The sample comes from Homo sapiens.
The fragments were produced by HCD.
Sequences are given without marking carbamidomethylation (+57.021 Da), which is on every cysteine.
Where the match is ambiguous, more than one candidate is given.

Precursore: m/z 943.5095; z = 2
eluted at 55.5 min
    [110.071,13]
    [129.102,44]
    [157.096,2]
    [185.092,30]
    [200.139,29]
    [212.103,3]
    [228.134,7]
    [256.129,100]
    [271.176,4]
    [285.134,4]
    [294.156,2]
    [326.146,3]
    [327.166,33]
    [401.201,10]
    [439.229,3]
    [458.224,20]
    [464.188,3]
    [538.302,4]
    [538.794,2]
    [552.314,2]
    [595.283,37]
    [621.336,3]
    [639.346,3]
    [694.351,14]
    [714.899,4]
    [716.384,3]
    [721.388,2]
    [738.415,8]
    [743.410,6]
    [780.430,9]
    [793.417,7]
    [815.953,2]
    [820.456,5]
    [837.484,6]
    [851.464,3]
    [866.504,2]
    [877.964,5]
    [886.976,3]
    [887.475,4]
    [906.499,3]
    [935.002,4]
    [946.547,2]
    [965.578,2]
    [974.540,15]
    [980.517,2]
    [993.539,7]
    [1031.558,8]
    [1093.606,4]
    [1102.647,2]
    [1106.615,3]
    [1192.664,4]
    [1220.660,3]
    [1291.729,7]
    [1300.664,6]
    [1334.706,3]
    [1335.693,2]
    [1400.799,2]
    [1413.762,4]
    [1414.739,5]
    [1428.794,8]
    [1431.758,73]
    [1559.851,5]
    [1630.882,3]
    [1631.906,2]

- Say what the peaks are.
  y4 401.201; y5 +G 458.224; y6 +H 595.283; y7 +V 694.351; y8 +V 793.417; y9 +L 906.499; y10 +S 993.539; y11 +L 1106.615; y12 +N 1220.660; y13 +N 1334.706; y14 +P 1431.758; y14++ 716.384; y15 +K 1559.851; y15++ 780.430; y16 +A 1630.882; y16++ 815.953; y17++ +A 851.464; y18++ +A 886.976; b2 +[+42.0106]-AA 185.092; b3 +A 256.129; b4 +A 327.166; b6 +KP 552.314; b10 980.517; b11 +L 1093.606; b12 +V 1192.664; b13 +V 1291.729; b14 +H 1428.794; b14++ 714.899; b15++ +G 743.410; b17++ +PG 820.456; b18++ +D 877.964; y14-H2O 1413.762; y14-NH3 1414.739; b11-H2O++ 538.302; b11-NH3++ 538.794; a2 157.096; a3 228.134; a14 1400.799; parent-NH3++ 935.002; internal AK 200.139; internal PN 212.103; internal AAK 271.176; internal VHG 294.156; internal PNN 326.146; internal PNNL 439.229; internal PNNLSL 639.346; imm H 110.071; y18++ iso1 887.475

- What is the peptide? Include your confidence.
  [+42.0106]-AAAAKPNNLSLVVHGPGDL (prob. 99%)

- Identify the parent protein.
  Sorbitol dehydrogenase (SORD, Q00796), residues 2 to 20.

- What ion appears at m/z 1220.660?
  m/z: 1220.660 | Ion: y12 | Description: the last 12 residues (NLSLVVHGPGDL), charge 1+

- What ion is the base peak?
  The peak at m/z 256.129 is the ion b3, which here means the first 3 residues (AAA), charge 1+.